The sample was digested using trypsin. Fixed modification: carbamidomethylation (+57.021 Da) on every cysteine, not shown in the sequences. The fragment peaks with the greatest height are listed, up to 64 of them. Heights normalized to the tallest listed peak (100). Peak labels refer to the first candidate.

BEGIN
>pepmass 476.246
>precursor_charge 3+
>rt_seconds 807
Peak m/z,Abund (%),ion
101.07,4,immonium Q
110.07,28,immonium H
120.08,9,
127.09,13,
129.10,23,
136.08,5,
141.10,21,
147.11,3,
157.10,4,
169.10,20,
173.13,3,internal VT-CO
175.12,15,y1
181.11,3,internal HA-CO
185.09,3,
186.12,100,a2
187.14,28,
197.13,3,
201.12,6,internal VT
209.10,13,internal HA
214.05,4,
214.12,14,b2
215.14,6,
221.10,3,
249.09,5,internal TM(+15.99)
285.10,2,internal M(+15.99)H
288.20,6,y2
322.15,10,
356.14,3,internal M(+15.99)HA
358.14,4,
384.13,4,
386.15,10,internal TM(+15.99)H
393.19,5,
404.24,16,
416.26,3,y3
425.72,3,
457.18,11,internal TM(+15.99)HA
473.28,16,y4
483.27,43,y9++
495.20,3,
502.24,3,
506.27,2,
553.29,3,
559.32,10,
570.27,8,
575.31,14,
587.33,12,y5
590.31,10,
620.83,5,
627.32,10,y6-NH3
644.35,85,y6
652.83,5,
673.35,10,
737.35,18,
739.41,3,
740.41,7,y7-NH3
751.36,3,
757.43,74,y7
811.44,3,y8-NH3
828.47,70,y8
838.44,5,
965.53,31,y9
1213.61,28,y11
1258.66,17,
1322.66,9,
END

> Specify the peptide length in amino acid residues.
13 residues.

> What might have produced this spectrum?
NVTM(+15.99)HALGNGQLR
Match probability: 0.99

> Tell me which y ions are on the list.
y1, y2, y3, y4, y5, y6, y7, y8, y9 and y11.

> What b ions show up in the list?
b2.